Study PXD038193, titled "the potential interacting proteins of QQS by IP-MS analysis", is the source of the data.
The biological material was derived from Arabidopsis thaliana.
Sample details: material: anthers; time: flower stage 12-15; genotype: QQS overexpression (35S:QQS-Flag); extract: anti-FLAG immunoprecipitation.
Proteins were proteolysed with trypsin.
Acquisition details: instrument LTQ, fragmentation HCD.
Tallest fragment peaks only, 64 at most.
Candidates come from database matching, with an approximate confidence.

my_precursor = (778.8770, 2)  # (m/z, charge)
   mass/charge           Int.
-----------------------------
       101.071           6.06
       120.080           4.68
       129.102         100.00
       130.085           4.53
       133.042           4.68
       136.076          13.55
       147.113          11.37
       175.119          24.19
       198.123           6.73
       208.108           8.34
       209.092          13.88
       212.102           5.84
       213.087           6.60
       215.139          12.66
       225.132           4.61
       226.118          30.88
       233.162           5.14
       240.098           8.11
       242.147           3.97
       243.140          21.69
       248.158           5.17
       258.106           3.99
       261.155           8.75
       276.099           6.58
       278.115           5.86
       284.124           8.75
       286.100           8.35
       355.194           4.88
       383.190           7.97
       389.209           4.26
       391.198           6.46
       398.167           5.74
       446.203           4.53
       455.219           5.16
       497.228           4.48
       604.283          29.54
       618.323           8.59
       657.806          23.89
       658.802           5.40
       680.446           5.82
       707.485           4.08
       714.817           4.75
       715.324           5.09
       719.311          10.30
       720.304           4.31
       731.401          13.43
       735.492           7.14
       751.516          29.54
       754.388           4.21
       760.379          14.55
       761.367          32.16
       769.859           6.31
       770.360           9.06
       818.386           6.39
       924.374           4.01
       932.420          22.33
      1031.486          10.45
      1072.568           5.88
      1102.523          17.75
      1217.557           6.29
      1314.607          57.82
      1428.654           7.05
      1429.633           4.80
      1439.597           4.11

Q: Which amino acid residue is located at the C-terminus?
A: Arginine (R)

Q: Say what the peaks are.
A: 175.119 y1; 604.283 y5; 719.311 y6; 818.386 y7; 932.420 y8; 1031.486 y9; 1102.523 y10; 1217.557 y11; 1314.607 y12; 657.806 y12++; 1428.654 y13; 714.817 y13++; 455.219 b4; 225.132 b2-H2O; 226.118 b2-NH3; 497.228 b10-NH3++; 769.859 precursor-H2O++; 770.360 precursor-NH3++; 284.124 int PDA; 383.190 int PDAV; 398.167 int NPDA; 715.324 y13++ 13C

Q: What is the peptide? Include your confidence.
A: KNPDAVNVDGWADR (confidence 0.99)

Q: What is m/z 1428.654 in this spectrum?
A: m/z 1428.654 is assigned as y13, that is, the last 13 residues (NPDAVNVDGWADR), charge 1+.